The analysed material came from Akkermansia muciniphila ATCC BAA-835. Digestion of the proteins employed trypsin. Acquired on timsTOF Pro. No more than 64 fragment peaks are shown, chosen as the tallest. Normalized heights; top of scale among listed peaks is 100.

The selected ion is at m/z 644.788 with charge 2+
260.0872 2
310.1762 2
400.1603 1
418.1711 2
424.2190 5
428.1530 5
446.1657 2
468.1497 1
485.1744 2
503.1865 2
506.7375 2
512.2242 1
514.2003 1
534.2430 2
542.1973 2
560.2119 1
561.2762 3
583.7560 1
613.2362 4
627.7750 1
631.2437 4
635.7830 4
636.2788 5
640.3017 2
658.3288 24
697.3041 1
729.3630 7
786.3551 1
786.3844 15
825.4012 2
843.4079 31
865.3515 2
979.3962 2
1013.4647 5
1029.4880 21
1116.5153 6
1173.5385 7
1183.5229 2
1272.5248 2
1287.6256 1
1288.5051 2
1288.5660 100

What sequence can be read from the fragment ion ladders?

For the precursor at m/z 644.788 in charge state 2+, the neutral mass is 1287.561 Da.

y ladder, read from the C-terminal end, beginning with water plus a proton (19.018):
y2 310.1762: +291.1584 = a mass that would fit K + Y
y3 424.2190: +114.0428 = N
y4 561.2762: +137.0572 = H
y5 658.3288: +97.0526 = P
y6 729.3630: +71.0342 = A
y7 786.3844: +57.0214 = G
y8 843.4079: +57.0235 = G
y9 1029.4880: +186.0801 = W
y10 1116.5153: +87.0273 = S
y11 1173.5385: +57.0232 = G
End of the y ladder to MH+: 115.03 = D

b ladder, read from the N-terminal end, beginning with a proton (1.007):
b(n) 260.0872: +259.0799 = a mass that would fit C(+57.02) + V, or M + Q
b(n) 446.1657: +186.0785 = W
b(n) 503.1865: +57.0208 = G
b(n) 560.2119: +57.0254 = G
b(n) 631.2437: +71.0318 = A
b(n) 865.3515: +234.1078 = a mass that would fit A + Y, or F + S, or H + P
b(n) 979.3962: +114.0447 = N
Last b ion to whole peptide (MH+, less water): 291.16 = a mass that would fit K + Y

That gives DGSWGGAPHN(291.1584 Da); these steps do not settle the rest.

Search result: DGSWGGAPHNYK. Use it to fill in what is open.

291.1584 Da is YK, whose residues add up to 291.158.
Total: 1287.563 Da calculated, 1287.561 Da from the precursor.

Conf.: 99%
Fragment ions: 1288.5660 parent, 843.4079 y8, 658.3288 y5, 1029.4880 y9, 786.3844 y7, 729.3630 y6, 1173.5385 y11, 1116.5153 y10, 636.2788 parent-NH3^2, 428.1530 b4-H2O, 424.2190 y3, 631.2437 b7, 635.7830 parent-H2O^2, 613.2362 b7-H2O, 561.2762 y4, 485.1744 b5-H2O, 310.1762 y2, 418.1711 a4, 503.1865 b5, 865.3515 b9, 506.7375 y9-NH3^2, 446.1657 b4, 260.0872 b3, 542.1973 b6-H2O, 979.3962 b10, 560.2119 b6, 512.2242 internal PHNY